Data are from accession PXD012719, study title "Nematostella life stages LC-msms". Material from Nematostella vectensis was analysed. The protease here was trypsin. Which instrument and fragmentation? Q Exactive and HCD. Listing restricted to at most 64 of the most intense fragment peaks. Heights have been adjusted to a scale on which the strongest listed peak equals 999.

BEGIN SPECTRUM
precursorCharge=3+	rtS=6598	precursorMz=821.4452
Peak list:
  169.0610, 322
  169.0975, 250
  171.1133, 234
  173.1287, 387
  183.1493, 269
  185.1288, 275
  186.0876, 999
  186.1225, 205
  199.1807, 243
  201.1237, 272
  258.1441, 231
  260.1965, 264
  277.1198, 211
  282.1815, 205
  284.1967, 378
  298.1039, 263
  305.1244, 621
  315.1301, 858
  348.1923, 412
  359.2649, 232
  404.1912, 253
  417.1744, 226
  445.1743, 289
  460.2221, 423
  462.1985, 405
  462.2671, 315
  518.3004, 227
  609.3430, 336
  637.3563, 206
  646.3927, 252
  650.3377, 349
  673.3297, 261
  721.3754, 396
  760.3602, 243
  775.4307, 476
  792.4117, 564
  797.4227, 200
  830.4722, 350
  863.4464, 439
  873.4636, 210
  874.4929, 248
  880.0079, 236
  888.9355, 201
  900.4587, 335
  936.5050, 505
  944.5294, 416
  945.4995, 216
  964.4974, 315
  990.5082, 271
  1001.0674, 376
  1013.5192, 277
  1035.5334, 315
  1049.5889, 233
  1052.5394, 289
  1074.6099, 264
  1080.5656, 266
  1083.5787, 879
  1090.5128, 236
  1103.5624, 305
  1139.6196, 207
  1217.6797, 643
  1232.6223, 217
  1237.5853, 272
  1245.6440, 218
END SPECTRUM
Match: ANEFIEVGKKEPALDALYDVIK [almost certain, 99%]
Modifications: none
Elemental formula: C113H180N26O35
Error: +1.4 ppm
Intensity explained: 39%
Bond coverage: 12 of 21
From protein: Eukaryotic translation initiation factor 3 subunit A (v1g190699, A7SK48)
Observed mass: 2461.314 Da
Peaks accounted for: 260.20 is y2; 359.26 is y3; 637.36 is y5; 936.51 is y8; 1049.59 is y9; 1217.68 is y11; 609.34 is y11++; 830.47 is y15++; 880.01 is y16++; 944.53 is y17++; 1001.07 is y18++; 1074.61 is y19++; 186.09 is b2; 315.13 is b3; 462.20 is b4; 1245.64 is b11; 1052.54 is b19++; 169.06 is b2-NH3; 298.10 is b3-NH3; 445.17 is b4-NH3; 282.18 is int(PAL); 348.19 is int(ALY)